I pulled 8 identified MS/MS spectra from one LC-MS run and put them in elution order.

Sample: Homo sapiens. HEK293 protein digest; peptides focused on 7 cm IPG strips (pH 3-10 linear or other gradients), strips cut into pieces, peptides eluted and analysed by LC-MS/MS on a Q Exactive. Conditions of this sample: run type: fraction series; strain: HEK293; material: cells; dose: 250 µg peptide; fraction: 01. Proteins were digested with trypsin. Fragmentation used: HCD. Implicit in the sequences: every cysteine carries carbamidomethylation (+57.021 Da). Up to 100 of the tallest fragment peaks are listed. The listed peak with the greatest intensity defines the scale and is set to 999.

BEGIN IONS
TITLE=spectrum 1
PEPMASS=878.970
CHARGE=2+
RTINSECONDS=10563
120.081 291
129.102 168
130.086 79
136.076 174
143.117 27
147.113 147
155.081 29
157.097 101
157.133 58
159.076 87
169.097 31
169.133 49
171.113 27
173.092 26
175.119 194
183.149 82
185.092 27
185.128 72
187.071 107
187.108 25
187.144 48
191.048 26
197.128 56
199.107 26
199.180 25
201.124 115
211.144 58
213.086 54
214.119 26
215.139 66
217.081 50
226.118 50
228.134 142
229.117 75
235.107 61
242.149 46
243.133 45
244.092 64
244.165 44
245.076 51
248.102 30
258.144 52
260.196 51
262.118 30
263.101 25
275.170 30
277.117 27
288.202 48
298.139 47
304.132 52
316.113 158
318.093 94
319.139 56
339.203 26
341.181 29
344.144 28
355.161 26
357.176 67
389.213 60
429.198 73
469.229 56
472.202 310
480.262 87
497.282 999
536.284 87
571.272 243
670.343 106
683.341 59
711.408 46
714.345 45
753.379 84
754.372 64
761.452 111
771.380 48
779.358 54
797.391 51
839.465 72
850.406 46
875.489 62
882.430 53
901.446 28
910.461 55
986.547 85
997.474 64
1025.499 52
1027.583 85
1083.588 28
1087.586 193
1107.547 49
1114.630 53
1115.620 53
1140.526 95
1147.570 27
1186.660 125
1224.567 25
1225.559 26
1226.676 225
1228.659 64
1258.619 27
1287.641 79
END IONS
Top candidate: (carb)-LAEDVVTFQTLPPQR (highly likely)
Modified residues: carbamylation on the N-terminus
Annotated peaks: 120.08 -> immonium F; 129.10 -> a1; 157.10 -> b1; 175.12 -> y1; 183.15 -> internal LP-28; 187.14 -> internal TL-28; 197.13 -> internal TL-18; 201.12 -> internal VT; 211.14 -> internal LP; 215.14 -> internal TL; 217.08 -> internal ED-28; 226.12 -> internal PQ; 228.13 -> b2; 245.08 -> internal ED; 316.11 -> internal AED; 344.14 -> internal EDV; 357.18 -> b3; 472.20 -> b4; 480.26 -> y4-17; 497.28 -> y4; 571.27 -> b5; 670.34 -> b6; 711.41 -> y6; 753.38 -> b7-18; 771.38 -> b7; 839.47 -> y7; 986.55 -> y8; 1087.59 -> y9; 1147.57 -> b10; 1186.66 -> y10

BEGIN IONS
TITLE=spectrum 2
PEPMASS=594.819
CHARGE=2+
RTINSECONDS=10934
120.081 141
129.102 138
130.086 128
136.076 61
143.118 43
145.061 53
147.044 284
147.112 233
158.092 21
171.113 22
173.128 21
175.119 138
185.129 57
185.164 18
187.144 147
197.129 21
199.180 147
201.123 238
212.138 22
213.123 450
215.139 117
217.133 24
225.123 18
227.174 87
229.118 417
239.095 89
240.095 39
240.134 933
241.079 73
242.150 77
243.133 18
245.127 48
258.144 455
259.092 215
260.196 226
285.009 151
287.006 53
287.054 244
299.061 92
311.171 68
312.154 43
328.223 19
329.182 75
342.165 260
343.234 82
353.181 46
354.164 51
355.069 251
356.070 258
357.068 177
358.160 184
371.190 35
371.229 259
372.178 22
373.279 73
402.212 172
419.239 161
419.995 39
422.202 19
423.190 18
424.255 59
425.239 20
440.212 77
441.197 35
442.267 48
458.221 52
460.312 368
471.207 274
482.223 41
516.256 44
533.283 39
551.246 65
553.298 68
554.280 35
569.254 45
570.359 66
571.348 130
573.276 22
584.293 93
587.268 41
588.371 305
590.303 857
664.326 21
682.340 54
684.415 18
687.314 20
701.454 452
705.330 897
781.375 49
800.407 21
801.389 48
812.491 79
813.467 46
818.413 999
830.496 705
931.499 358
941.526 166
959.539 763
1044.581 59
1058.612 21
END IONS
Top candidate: (carb)-TLLLDGNPFR (almost certain)
Modified residues: carbamylation on the N-terminus
Annotated peaks: 120.08 -> immonium F; 145.06 -> b1; 158.09 -> y1-17; 175.12 -> y1; 240.13 -> b2-18; 258.14 -> b2; 343.23 -> a3; 371.23 -> b3; 402.21 -> y3-17; 419.24 -> y3; 516.26 -> y4-17; 533.28 -> y4; 573.28 -> y5-17; 590.30 -> y5; 687.31 -> y6-18; 705.33 -> y6; 800.41 -> y7-18; 801.39 -> y7-17; 818.41 -> y7; 931.50 -> y8; 1044.58 -> y9

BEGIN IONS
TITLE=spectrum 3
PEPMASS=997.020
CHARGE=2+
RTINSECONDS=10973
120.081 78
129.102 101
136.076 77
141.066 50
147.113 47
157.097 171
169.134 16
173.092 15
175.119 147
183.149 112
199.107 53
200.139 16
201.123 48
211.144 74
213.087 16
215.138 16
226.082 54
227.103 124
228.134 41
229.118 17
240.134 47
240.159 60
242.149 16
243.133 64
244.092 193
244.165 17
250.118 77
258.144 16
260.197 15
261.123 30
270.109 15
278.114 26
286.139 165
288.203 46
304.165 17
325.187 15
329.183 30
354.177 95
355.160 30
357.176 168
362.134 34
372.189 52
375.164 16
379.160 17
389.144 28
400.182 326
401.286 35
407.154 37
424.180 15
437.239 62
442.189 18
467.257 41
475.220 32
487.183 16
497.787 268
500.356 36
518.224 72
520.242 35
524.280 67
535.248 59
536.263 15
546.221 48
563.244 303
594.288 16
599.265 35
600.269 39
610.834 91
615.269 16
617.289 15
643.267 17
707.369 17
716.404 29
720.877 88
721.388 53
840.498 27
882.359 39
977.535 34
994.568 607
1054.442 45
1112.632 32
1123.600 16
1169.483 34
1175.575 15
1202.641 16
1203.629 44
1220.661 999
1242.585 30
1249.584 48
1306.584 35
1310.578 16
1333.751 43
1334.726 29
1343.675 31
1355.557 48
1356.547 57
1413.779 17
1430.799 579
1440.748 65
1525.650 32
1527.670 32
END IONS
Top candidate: (carb)-LENYPIPEPGPNEVLLR (almost certain)
Modified residues: carbamylation on the N-terminus
Annotated peaks: 129.10 -> a1; 136.08 -> immonium Y; 157.10 -> b1; 175.12 -> y1; 183.15 -> internal PI-28; 199.11 -> internal PE-28; 201.12 -> internal EV-28; 211.14 -> internal PI; 226.08 -> internal EN-18; 227.10 -> internal PE; 229.12 -> internal EV; 244.09 -> internal EN; 250.12 -> internal NY-28; 258.14 -> a2; 261.12 -> internal YP; 278.11 -> internal NY; 286.14 -> b2; 288.20 -> y2; 372.19 -> a3; 375.16 -> internal NYP; 389.14 -> internal ENY-18; 400.18 -> b3; 401.29 -> y3; 407.15 -> internal ENY; 437.24 -> internal PIPE; 497.79 -> y9^2; 500.36 -> y4; 535.25 -> a4; 546.22 -> b4-17; 563.24 -> b4; 594.29 -> internal PGPNEV; 610.83 -> y11^2; 643.27 -> b5-17; 840.50 -> y7; 977.54 -> y9-17; 994.57 -> y9; 1123.60 -> y10; 1202.64 -> y11-18; 1203.63 -> y11-17; 1220.66 -> y11; 1333.75 -> y12; 1413.78 -> y13-17; 1430.80 -> y13

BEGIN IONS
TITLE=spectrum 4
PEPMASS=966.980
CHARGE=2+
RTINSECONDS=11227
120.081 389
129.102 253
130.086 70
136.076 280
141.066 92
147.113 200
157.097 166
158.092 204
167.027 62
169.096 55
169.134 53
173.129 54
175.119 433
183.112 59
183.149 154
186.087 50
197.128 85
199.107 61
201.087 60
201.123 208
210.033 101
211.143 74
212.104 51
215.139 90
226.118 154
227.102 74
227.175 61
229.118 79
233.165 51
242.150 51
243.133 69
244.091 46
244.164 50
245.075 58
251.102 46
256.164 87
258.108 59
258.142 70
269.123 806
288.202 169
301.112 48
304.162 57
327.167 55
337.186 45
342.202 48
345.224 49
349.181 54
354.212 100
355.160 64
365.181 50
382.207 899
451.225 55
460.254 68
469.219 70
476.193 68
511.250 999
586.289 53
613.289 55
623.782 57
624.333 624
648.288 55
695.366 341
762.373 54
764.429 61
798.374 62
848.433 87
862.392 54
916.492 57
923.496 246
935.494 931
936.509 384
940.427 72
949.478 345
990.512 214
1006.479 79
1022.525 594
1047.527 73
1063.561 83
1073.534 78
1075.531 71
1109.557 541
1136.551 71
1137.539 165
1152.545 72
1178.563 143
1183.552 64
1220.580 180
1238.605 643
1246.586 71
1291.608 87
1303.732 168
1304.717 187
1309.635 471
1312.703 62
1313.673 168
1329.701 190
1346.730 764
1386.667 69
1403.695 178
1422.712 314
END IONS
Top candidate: (carb)-PQLELAESSPAASFLSSR (almost certain)
Modified residues: carbamylation on the N-terminus
Annotated peaks: 120.08 -> immonium F; 141.07 -> b1; 158.09 -> y1-17; 169.10 -> internal PA; 173.13 -> internal LS-28; 175.12 -> y1; 183.11 -> internal LS-18; 201.09 -> internal AE; 201.12 -> internal LS; 215.14 -> internal LE-28; 242.15 -> internal QL; 243.13 -> internal LE; 269.12 -> b2; 327.17 -> internal SPAA; 349.18 -> y3; 354.21 -> a3; 365.18 -> b3-17; 382.21 -> b3; 511.25 -> b4; 624.33 -> b5; 695.37 -> b6; 935.49 -> y9; 1022.53 -> y10; 1109.56 -> y11; 1220.58 -> b12-17; 1238.61 -> y12; 1309.64 -> y13; 1422.71 -> y14

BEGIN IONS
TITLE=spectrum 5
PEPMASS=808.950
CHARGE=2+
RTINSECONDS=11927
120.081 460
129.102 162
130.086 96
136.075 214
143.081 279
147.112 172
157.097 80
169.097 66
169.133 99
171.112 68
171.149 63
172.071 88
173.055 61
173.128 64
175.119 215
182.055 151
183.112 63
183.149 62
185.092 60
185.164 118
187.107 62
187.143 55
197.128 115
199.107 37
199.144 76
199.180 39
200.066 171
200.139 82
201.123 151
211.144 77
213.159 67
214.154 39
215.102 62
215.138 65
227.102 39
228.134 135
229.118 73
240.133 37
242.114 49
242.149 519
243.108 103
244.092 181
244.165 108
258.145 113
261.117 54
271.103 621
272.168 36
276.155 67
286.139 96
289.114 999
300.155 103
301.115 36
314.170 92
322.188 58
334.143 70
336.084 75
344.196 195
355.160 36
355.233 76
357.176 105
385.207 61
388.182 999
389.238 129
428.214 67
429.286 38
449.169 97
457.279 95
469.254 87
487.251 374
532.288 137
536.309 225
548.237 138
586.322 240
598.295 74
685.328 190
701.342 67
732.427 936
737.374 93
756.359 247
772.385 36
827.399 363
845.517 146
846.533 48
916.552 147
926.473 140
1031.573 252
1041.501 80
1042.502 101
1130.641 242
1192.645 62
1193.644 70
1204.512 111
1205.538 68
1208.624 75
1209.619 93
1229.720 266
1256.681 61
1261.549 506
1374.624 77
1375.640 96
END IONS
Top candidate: (carb)-SSAVVVDAIPVFLEK (highly likely)
Modified residues: carbamylation on the N-terminus
Annotated peaks: 120.08 -> immonium F; 129.10 -> y1-18; 130.09 -> y1-17; 147.11 -> y1; 169.13 -> internal PV-28; 171.11 -> internal AV; 171.15 -> internal VV-28; 183.15 -> internal IP-28; 187.11 -> internal VD-28; 197.13 -> internal PV; 199.14 -> internal VV; 200.07 -> b2-18; 211.14 -> internal IP; 215.10 -> internal VD; 258.15 -> y2-18; 261.12 -> a3; 271.10 -> b3-18; 276.16 -> y2; 286.14 -> internal VDA; 289.11 -> b3; 300.16 -> internal DAI; 314.17 -> internal VVD; 344.20 -> internal PVF; 385.21 -> internal VVDA; 388.18 -> b4; 389.24 -> y3; 457.28 -> internal IPVF; 487.25 -> b5; 536.31 -> y4; 586.32 -> b6; 701.34 -> b7; 732.43 -> y6; 772.39 -> b8; 845.52 -> y7; 916.55 -> y8; 1031.57 -> y9; 1130.64 -> y10; 1229.72 -> y11

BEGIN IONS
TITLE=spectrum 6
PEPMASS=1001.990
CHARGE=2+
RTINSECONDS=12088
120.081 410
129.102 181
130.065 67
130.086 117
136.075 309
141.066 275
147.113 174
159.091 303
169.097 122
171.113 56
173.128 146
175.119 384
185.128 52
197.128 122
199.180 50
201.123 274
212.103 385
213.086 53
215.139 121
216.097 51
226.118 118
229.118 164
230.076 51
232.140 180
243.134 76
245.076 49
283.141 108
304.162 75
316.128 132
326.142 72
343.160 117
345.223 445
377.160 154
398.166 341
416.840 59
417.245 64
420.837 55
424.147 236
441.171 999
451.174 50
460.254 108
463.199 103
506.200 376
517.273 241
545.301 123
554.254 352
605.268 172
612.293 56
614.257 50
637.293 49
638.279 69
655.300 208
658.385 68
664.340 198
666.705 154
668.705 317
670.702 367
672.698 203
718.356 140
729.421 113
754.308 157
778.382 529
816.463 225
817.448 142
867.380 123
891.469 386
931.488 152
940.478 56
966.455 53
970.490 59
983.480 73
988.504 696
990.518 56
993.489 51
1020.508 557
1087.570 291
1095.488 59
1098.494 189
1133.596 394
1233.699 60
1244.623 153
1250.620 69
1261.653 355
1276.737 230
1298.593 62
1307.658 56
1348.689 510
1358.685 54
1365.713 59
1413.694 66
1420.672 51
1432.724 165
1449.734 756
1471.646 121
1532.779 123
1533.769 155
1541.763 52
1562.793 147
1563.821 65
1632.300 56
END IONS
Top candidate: (carb)-PANDITSQLEINFGDLGR (almost certain)
Modified residues: carbamylation on the N-terminus
Annotated peaks: 120.08 -> immonium F; 141.07 -> b1; 171.11 -> internal LG; 175.12 -> y1; 197.13 -> internal IT-18; 201.12 -> internal DI-28; 212.10 -> b2; 215.14 -> internal IT; 216.10 -> internal SQ; 229.12 -> internal DI; 230.08 -> internal ND; 232.14 -> y2; 243.13 -> internal LE; 326.14 -> b3; 343.16 -> internal NDI; 345.22 -> y3; 424.15 -> b4-17; 441.17 -> b4; 460.25 -> y4; 517.27 -> y5; 554.25 -> b5; 637.29 -> b6-18; 638.28 -> b6-17; 655.30 -> b6; 664.34 -> y6; 778.38 -> y7; 891.47 -> y8; 966.46 -> b9-17; 983.48 -> b9; 993.49 -> precursor-17^2; 1020.51 -> y9; 1095.49 -> b10-17; 1133.60 -> y10; 1244.62 -> y11-17; 1261.65 -> y11; 1348.69 -> y12; 1432.72 -> y13-17; 1449.73 -> y13

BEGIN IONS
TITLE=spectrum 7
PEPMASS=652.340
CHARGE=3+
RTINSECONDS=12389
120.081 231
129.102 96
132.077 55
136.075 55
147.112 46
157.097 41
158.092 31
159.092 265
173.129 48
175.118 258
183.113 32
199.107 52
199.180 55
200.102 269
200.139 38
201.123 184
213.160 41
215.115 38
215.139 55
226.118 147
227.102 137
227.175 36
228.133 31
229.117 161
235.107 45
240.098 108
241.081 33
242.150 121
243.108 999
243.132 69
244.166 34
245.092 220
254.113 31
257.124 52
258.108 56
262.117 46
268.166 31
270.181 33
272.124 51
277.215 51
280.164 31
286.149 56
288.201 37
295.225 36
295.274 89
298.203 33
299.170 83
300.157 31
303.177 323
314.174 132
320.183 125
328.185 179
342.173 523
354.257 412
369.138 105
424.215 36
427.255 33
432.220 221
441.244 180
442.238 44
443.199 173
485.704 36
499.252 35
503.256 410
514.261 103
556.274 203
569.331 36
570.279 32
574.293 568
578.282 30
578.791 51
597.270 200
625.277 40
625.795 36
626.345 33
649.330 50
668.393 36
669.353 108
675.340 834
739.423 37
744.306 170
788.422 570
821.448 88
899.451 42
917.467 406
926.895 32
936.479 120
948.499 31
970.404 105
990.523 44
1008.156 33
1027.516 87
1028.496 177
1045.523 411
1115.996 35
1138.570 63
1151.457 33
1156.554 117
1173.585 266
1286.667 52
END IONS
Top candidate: (carb)-AQVVDLLQQELTAAEQR (almost certain)
Modified residues: carbamylation on the N-terminus
Annotated peaks: 158.09 -> y1-17; 175.12 -> y1; 199.18 -> internal LL-28; 200.14 -> internal QV-28; 201.12 -> internal DL-28; 215.12 -> a2; 215.14 -> internal LT; 227.18 -> internal LL; 228.13 -> internal QV; 229.12 -> internal DL; 240.10 -> internal QE-18; 242.15 -> internal LQ; 243.11 -> b2; 243.13 -> internal EL; 254.11 -> internal AAE-18; 257.12 -> internal QQ; 258.11 -> internal QE; 272.12 -> internal AAE; 286.15 -> y2-17; 303.18 -> y2; 328.19 -> internal VDL; 342.17 -> b3; 424.22 -> b4-17; 427.26 -> internal VVDL; 432.22 -> y3; 441.24 -> b4; 499.25 -> internal LQQE; 503.26 -> y4; 514.26 -> y9-18^2; 556.27 -> b5; 574.29 -> y5; 669.35 -> b6; 675.34 -> y6; 788.42 -> y7; 899.45 -> y8-18; 917.47 -> y8; 1027.52 -> y9-18; 1028.50 -> y9-17; 1045.52 -> y9; 1156.55 -> y10-17; 1173.59 -> y10; 1286.67 -> y11

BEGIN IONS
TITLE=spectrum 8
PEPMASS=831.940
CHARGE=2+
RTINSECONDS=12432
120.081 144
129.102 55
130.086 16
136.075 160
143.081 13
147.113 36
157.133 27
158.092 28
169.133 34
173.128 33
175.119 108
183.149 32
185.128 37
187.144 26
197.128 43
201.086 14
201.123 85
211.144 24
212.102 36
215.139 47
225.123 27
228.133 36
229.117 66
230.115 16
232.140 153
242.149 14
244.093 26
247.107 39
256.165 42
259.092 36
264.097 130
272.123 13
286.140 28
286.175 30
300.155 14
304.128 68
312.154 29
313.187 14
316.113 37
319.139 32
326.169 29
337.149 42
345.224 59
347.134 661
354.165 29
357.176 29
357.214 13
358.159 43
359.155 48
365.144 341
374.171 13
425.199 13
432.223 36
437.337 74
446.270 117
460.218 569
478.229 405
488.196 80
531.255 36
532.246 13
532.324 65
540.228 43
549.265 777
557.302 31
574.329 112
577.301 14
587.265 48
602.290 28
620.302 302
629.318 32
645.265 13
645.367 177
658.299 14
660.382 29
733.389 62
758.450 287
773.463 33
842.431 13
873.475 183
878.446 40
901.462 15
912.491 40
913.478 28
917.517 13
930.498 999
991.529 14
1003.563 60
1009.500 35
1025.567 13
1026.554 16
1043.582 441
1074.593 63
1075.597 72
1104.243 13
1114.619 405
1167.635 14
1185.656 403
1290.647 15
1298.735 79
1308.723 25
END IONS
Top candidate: (carb)-GYTLAALGDLAQTLGR (almost certain)
Modified residues: carbamylation on the N-terminus
Annotated peaks: 136.08 -> immonium Y; 143.08 -> internal AA; 157.13 -> internal LA-28; 158.09 -> y1-17; 175.12 -> y1; 185.13 -> internal LA; 187.14 -> internal TL-28; 197.13 -> internal TL-18; 201.12 -> internal DL-28; 212.10 -> internal QT-18; 215.14 -> internal TL; 229.12 -> internal DL; 230.12 -> internal QT; 232.14 -> y2; 242.15 -> internal ALG; 256.17 -> internal LAA; 264.10 -> b2; 286.14 -> internal LGD; 286.18 -> internal TLA; 300.16 -> internal DLA; 313.19 -> internal LAQ; 337.15 -> a3; 345.22 -> y3; 347.13 -> b3-18; 357.18 -> internal ALGD; 357.21 -> internal TLAA; 365.14 -> b3; 446.27 -> y4; 460.22 -> b4-18; 478.23 -> b4; 531.26 -> b5-18; 549.27 -> b5; 557.30 -> y5-17; 574.33 -> y5; 602.29 -> b6-18; 620.30 -> b6; 645.37 -> y6; 733.39 -> b7; 758.45 -> y7; 873.48 -> y8; 912.49 -> y9-18; 913.48 -> y9-17; 930.50 -> y9; 1025.57 -> y10-18; 1026.55 -> y10-17; 1043.58 -> y10; 1114.62 -> y11; 1167.64 -> y12-18; 1185.66 -> y12; 1298.74 -> y13